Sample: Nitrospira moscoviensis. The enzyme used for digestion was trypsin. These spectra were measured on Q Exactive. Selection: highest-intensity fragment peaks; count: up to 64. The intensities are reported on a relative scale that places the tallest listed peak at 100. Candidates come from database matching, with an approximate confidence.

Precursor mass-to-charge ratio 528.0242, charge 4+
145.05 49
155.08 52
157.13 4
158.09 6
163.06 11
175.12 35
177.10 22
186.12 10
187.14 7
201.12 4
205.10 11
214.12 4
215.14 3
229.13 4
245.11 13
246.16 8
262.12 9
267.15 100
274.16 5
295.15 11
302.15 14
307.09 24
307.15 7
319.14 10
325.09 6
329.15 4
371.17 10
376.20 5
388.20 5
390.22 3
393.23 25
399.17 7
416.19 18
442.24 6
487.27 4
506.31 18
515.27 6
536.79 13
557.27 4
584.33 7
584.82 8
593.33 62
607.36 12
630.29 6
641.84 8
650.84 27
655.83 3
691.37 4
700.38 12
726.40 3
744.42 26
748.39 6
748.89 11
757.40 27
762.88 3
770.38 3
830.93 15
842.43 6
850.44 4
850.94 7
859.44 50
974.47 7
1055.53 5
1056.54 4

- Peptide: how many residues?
  It contains 18 residues.

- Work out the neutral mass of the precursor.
  2108.068 Da, which is the difference m/z − 1.00728 multiplied by 4.

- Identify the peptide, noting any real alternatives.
  FFPGFNVDLGRDHTLFAR (confidence 99%)

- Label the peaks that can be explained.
  y1 175.12, y2 246.16, y3 393.23, y4 506.31, y5 607.36, y6 744.42, y7 859.44, y9^2 536.79, y10^2 593.33, y11^2 650.84, y12^2 700.38, y13^2 757.40, y14^2 830.93, b2 295.15, y1-NH3 158.09, y2-NH3 229.13, y3-NH3 376.20, y6-H2O 726.40, y10-H2O^2 584.33, y10-NH3^2 584.82, y11-H2O^2 641.84, y12-H2O^2 691.37, y13-H2O^2 748.39, y13-NH3^2 748.89, y15-H2O^2 850.44, y15-NH3^2 850.94, a2 267.15, int PG 155.08, int GF-CO 177.10, int NV-CO 186.12, int TL-CO 187.14, int GF 205.10, int NV 214.12, int TL 215.14, int FN 262.12, int FPG 302.15, int GFN 319.14, int PGFN 416.19, int DLGR 442.24, int PGFNVD 630.29